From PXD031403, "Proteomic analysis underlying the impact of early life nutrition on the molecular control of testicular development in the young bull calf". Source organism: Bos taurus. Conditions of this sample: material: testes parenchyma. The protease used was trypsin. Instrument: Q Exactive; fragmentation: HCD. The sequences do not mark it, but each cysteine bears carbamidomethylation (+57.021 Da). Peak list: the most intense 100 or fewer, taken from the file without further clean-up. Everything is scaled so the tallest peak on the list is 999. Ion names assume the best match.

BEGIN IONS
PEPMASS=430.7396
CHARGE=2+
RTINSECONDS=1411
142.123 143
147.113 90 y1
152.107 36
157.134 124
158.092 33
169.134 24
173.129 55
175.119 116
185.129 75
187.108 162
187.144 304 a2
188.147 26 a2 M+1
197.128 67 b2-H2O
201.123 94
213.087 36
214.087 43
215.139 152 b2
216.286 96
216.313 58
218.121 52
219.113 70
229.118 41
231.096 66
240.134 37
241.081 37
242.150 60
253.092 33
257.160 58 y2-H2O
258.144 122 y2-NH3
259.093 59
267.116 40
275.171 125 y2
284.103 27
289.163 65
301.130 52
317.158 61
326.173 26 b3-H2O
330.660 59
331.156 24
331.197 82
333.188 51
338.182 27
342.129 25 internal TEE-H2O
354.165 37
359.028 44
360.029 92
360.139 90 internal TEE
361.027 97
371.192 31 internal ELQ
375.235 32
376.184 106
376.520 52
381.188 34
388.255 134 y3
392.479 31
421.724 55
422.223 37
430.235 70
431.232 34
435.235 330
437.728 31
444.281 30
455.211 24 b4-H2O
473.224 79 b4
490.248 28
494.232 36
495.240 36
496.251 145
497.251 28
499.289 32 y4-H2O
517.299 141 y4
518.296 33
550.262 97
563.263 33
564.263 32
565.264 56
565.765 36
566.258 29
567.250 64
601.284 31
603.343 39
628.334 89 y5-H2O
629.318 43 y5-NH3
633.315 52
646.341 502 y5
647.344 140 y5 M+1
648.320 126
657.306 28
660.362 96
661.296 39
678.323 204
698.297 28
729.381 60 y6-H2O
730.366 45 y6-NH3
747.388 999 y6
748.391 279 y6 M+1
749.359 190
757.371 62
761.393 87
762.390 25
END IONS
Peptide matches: {"ITEELQK": "98%"}
Theoretical neutral mass: 859.4651 Da; Precursor error: -0.5 ppm; Bond coverage: 6 of 6; Order not fixed by the main ion series: none